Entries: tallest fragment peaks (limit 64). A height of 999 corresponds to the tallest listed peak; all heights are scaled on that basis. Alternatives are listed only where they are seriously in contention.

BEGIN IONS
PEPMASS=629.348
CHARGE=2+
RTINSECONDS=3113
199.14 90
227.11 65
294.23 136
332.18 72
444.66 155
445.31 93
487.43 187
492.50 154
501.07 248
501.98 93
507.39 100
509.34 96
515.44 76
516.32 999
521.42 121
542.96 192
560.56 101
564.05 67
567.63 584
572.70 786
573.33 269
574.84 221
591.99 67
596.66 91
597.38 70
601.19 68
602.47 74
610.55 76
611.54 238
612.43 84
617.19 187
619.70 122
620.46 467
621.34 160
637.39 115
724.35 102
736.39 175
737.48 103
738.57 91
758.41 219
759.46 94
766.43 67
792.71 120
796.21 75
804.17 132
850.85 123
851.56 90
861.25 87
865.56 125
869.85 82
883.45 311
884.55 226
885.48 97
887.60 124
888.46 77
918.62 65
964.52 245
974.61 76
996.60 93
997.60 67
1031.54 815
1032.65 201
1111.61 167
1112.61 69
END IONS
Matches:
#1 ILGSEHEVVFK: 0.99
Modified residues: none | Calculated mass: 1256.6765 Da | Cleavages seen: 10 of 10 | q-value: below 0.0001 | Protein's organism: Staphylococcus aureus | Observed mass: 1256.681 Da | Order taken from the database: none
Marked peaks:
294.23	y2
621.34	y5
758.41	y6
887.60	y7
974.61	y8
1031.54	y9
516.32	y9^2
572.70	y10^2
227.11	b2
637.39	b6
766.43	b7
865.56	b8
964.52	b9
1111.61	b10
564.05	y10-H2O^2
199.14	a2
620.46	p-H2O^2
759.46	y6+i
888.46	y7+i
1032.65	y9+i
1112.61	b10+i

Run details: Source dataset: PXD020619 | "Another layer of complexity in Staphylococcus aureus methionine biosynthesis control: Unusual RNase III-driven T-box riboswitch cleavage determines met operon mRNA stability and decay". Sample species: Staphylococcus aureus subsp. aureus str. Newman. The sample: strain: Newman; material: cells; medium: chemically defined medium without methionine; treatment: methionine addition after methionine deprivation; dose: 10 mM methionine; time: 240 min after methionine addition; method: Orbitrap Elite, label-free. Protein digestion was performed with trypsin. Method used for fragmentation: CID. Fragment tolerance: 0.5 m/z.